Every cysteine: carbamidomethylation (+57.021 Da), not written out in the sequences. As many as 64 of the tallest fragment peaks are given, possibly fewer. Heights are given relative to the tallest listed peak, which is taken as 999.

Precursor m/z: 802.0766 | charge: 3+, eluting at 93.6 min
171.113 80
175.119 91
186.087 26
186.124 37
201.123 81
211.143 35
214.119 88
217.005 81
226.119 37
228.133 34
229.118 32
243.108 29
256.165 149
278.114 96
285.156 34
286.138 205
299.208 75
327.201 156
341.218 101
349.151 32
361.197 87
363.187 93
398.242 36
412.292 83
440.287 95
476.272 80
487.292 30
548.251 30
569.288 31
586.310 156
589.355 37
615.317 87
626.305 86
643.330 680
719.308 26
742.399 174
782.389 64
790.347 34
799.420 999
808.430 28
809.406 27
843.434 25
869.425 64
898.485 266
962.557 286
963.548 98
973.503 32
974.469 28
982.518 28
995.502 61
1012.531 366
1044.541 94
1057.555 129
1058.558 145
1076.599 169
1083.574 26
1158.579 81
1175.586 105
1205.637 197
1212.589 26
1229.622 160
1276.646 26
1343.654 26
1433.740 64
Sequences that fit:
1) VGVAINQGSFANAYNVGVGPQWR 99%
Molecular formula: C108H162N32O31; Neutral mass: 2403.208 Da; Stretches of unproven order: V1-V3, N6-F10, P20-Q21
Identified fragments: 171.113 internal VA, 175.119 y1, 186.087 internal QG, 186.124 internal NV-CO, 214.119 internal NV, 226.119 internal PQ, 228.133 internal IN, 243.108 internal NQ, 256.165 b3, 278.114 internal YN, 299.208 a4, 327.201 b4, 341.218 internal GVAI, 349.151 internal NAY, 361.197 y2, 363.187 y6-NH3 2+, 398.242 internal VAIN, 412.292 a5, 440.287 b5, 569.288 y4-NH3, 586.310 y4, 626.305 y5-NH3, 643.330 y5, 742.399 y6, 782.389 y7-NH3, 799.420 y7, 808.430 b9-H2O, 809.406 b9-NH3, 898.485 y8, 973.503 b10, 974.469 y18-NH3 2+, 995.502 y9-NH3, 1012.531 y9, 1044.541 b11, 1158.579 b12, 1175.586 y10, 1212.589 b13-NH3, 1229.622 b13, 1343.654 y12-NH3

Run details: Derived from Streptococcus mutans serotype C. Sample details: material: cytoplasmic membrane; medium: Terleckyj defined medium; genotype: sfp deletion. The peptides come from proteins digested with trypsin. Spectra were acquired on Q Exactive HF.